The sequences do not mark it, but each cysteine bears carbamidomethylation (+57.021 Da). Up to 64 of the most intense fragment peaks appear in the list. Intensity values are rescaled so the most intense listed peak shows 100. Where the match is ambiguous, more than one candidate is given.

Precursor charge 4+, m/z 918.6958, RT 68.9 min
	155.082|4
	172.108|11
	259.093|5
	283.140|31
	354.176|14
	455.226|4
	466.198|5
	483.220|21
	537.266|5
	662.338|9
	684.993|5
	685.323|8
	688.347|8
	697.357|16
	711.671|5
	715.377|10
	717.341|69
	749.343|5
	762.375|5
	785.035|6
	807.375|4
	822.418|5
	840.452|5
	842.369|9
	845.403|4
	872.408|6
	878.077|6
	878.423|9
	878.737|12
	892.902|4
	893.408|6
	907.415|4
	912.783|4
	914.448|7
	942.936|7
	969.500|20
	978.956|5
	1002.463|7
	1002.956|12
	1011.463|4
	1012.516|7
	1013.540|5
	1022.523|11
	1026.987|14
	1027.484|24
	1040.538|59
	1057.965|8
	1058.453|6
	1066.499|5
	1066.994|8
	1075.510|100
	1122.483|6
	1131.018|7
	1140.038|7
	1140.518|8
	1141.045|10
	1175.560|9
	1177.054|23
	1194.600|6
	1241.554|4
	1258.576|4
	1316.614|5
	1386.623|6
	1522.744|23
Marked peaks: y6 715.38, y11 1258.58, y13 1386.62, y15++ 807.38, y17++ 907.42, y18++ 942.94, y20++ 1026.99, y20+++ 684.99, y21++ 1075.51, y21+++ 717.34, y22++ 1140.04, y23++ 1175.56, y26++ 1316.61, y26+++ 878.08, b2 259.09, b7 840.45, b8 969.50, b9 1040.54, b11 1194.60, b13++ 697.36, b14 1522.74, y11-NH3 1241.55, y14-NH3++ 749.34, y21-H2O++ 1066.50, y21-NH3++ 1066.99, y22-H2O++ 1131.02, b9-H2O 1022.52, b13-H2O++ 688.35, p-NH3++++ 914.45, int. PG 155.08, int. PGQ 283.14, int. APGQ 354.18, int. PGQAE 483.22, int. PPAAAE 537.27, y20+++ 13C 685.32, y20++ 13C 1027.48
Match: EELLRAQEAPGQAEPPAAAEVQGAGNENEPREADK (fairly high)
Molecular formula: C152H243N47O59
Theoretical neutral mass: 3670.7459 Da
Error: +2.2 ppm
Backbone bonds with an ion: 15 of 34
Measured neutral mass: 3670.754 Da
Residues whose order the peaks leave open: L3-Q7, P10-G11, P16-A17, A19-E20, V21-Q22, G23-A24, G25-E29, P30-K35

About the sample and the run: Sample species: Homo sapiens. Sample details: method: Q Exactive, LC-MS/MS. Proteolysis was carried out with trypsin. Note that fragmentation was by HCD.